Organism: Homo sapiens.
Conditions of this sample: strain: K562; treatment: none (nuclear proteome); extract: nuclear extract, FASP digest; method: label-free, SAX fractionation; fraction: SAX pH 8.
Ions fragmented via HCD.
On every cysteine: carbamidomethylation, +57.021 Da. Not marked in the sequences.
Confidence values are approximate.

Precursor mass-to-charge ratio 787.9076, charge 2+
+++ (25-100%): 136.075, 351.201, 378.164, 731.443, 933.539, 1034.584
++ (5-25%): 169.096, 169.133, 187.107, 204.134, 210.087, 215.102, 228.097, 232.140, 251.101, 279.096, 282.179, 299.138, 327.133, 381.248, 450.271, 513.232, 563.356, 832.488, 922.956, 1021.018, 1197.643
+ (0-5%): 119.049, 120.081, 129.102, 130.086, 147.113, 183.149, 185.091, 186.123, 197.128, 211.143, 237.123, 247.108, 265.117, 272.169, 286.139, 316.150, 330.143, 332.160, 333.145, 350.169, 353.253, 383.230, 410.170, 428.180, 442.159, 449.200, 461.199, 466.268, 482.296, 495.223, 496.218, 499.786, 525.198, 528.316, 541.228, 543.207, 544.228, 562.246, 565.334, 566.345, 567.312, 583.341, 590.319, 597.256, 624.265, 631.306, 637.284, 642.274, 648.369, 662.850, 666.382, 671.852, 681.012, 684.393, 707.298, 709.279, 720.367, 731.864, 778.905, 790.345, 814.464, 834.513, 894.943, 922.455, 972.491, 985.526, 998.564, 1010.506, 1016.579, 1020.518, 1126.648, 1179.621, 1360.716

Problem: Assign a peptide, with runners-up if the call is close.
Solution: VDYYTTTPALVFGK, probability 0.99

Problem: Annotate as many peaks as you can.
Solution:
147.11,y1
204.13,y2
351.20,y3
450.27,y4
563.36,y5
731.44,y7
832.49,y8
933.54,y9
1034.58,y10
1197.64,y11
1360.72,y12
215.10,b2
378.16,b3
541.23,b4
642.27,b5
129.10,y1-H2O
130.09,y1-NH3
186.12,y2-H2O
1016.58,y10-H2O
590.32,y11-H2O++
671.85,y12-H2O++
624.27,b5-H2O
187.11,a2
350.17,a3
513.23,a4
778.91,precursor-H2O++
169.10,internal PA
237.12,internal YT-CO
247.11,internal YT-H2O
251.10,internal DY-CO
265.12,internal YT
279.10,internal DY
282.18,internal PAL
299.14,internal YY-CO
327.13,internal YY
381.25,internal PALV
383.23,internal TPAL
410.17,internal YYT-H2O
428.18,internal YYT
442.16,internal DYY
528.32,internal PALVF
543.21,internal DYYT
120.08,immonium F
136.08,immonium Y

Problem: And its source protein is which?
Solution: Matrin-3 (MATR3, P43243), residues 451 to 464.

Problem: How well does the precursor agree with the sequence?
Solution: With a calculated m/z of 787.9087, the error comes to -1.4 ppm.